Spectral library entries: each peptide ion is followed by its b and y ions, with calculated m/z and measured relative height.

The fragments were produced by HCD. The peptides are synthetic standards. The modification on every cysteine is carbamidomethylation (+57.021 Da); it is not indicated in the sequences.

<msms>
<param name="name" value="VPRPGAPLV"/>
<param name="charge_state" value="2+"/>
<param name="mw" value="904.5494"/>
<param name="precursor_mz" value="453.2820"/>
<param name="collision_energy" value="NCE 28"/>
<mz_values>118.086 231.170 289.674 328.223 338.200 353.230 394.742 403.748 553.334 578.341 709.436 788.478 806.488</mz_values>
<intensity_values>17 2 7 14 45 4 8 8 3 100 4 38 14</intensity_values>
<ion>"y1+" "y2+" "b6++" "y3+" "b7++" "b3+" "b8++" "y8++" "y6+" "b6+" "y7+" "b8+" "y8+"</ion>
</msms>

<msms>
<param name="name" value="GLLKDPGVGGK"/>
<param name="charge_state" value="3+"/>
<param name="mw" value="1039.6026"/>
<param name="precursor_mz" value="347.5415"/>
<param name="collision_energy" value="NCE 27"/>
<mz_values>131.081 147.113 171.113 180.616 204.134 257.653 261.156 264.163 284.197 312.689 360.224 379.214 412.292 417.246 435.756 514.298 527.319 624.372 629.325 681.393 757.420</mz_values>
<intensity_values>1 19 18 4 17 10 86 2 3 1 28 27 3 21 31 100 46 2 55 47 11</intensity_values>
<ion>"y3++" "y1+" "b2+" "y4++" "y2+" "y6++" "y3+" "b5++" "b3+" "b6++" "y4+" "y8++" "b4+" "y5+" "y9++" "y6+" "b5+" "b6+" "y7+" "b7+" "y8+"</ion>
</msms>

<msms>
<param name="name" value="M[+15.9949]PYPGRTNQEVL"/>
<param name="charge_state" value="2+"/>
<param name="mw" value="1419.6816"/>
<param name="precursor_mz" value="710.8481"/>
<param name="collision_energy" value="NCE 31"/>
<mz_values>132.102 231.170 245.095 408.159 507.272 531.245 595.767 645.301 916.485 1013.537 1176.601 1190.526 1273.654</mz_values>
<intensity_values>7 7 27 41 5 9 41 9 4 100 19 11 8</intensity_values>
<ion>"y1+" "y2+" "b2+" "b3+" "y9++" "b9++" "b10++" "b11++" "y8+" "y9+" "y10+" "b10+" "y11+"</ion>
</msms>

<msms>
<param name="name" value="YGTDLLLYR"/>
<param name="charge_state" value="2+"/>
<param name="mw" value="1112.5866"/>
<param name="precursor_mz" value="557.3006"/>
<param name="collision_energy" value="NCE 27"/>
<mz_values>175.119 221.092 322.140 338.182 339.221 437.167 447.258 451.266 550.251 564.350 663.335 677.434 776.419 792.461 893.509 950.531</mz_values>
<intensity_values>14 56 18 38 1 20 5 73 11 100 6 57 3 58 56 80</intensity_values>
<ion>"y1+" "b2+" "b3+" "y2+" "y5++" "b4+" "y7++" "y3+" "b5+" "y4+" "b6+" "y5+" "b7+" "y6+" "y7+" "y8+"</ion>
</msms>

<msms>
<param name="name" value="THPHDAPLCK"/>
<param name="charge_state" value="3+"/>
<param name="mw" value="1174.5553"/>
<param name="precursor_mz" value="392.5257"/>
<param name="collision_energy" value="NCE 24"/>
<mz_values>147.113 237.116 239.114 259.144 294.630 307.143 330.148 378.675 420.228 420.705 435.217 469.232 473.226 517.280 537.761 588.253 588.317 659.290 703.344 840.403 869.426</mz_values>
<intensity_values>12 16 71 50 96 38 46 6 18 35 7 100 5 75 4 10 23 15 32 6 6</intensity_values>
<ion>"y1+" "b4++" "b2+" "y4++" "b5++" "y2+" "b6++" "b7++" "y3+" "y7++" "b8++" "y8++" "b4+" "y4+" "y9++" "b5+" "y5+" "b6+" "y6+" "y7+" "b8+"</ion>
</msms>

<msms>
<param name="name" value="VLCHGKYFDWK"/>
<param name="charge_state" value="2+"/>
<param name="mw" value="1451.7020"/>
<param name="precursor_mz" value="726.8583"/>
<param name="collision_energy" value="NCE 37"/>
<mz_values>147.113 213.160 333.192 373.190 448.219 510.249 567.271 595.287 620.782 695.366 758.351 886.446 943.467 1005.497 1080.526 1120.524 1240.557</mz_values>
<intensity_values>54 17 100 16 22 12 7 13 9 16 16 10 35 7 11 22 11</intensity_values>
<ion>"y1+" "b2+" "y2+" "b3+" "y3+" "b4+" "b5+" "y4+" "y9++" "b6+" "y5+" "y6+" "y7+" "b8+" "y8+" "b9+" "y9+"</ion>
</msms>

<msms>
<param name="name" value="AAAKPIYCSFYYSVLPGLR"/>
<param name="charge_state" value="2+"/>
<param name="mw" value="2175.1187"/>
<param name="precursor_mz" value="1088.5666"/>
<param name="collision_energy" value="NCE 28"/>
<mz_values>143.081 175.119 214.119 342.214 439.266 442.277 552.350 555.361 654.430 715.414 741.462 904.525 917.963 962.476 982.011 1017.529 1067.588 1214.657 1301.689 1435.672 1461.719 1624.783 1734.856 1737.867 1834.920</mz_values>
<intensity_values>5 5 6 10 5 30 7 11 3 9 9 11 18 3 21 8 13 7 18 3 22 28 7 5 100</intensity_values>
<ion>"b2+" "y1+" "b3+" "b4+" "b5+" "y4+" "b6+" "y5+" "y6+" "b7+" "y7+" "y8+" "y15++" "b9+" "y16++" "y17++" "y9+" "y10+" "y11+" "b12+" "y12+" "y13+" "b15+" "y14+" "y15+"</ion>
</msms>